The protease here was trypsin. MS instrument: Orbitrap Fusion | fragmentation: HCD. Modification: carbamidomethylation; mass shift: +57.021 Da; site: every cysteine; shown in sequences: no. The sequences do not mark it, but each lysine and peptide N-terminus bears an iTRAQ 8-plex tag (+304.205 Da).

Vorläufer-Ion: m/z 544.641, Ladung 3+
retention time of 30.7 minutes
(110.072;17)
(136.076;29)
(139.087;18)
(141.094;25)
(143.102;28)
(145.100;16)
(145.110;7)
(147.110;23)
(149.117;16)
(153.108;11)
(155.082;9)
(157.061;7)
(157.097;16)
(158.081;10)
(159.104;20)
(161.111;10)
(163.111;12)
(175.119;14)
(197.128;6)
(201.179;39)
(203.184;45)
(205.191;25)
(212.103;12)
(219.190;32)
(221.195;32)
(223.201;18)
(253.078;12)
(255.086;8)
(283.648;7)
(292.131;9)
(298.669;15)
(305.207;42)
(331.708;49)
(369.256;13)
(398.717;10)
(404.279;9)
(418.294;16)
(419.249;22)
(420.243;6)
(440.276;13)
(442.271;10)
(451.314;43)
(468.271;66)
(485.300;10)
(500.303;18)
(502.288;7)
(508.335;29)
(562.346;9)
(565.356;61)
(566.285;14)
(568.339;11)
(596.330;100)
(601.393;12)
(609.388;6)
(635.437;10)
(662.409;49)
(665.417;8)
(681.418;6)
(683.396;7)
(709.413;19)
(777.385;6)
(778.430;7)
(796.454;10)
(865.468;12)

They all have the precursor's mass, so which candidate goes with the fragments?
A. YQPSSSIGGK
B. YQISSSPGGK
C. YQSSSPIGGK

Answer: B

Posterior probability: 99%
Ions assigned: y1 +K (451.314), y2 +G (508.335), y3 +G (565.356), y4 +P (662.409), y4²⁺ (331.708), b1 +Y (468.271), b2 +Q (596.330), b3 +I (709.413), b4-H2O (778.430), b5-H2O (865.468), a1 (440.276), a2 (568.339), a3 (681.418), int(PG) (155.082), int(PGG) (212.103), immonium Y (136.076), tag ion (305.207)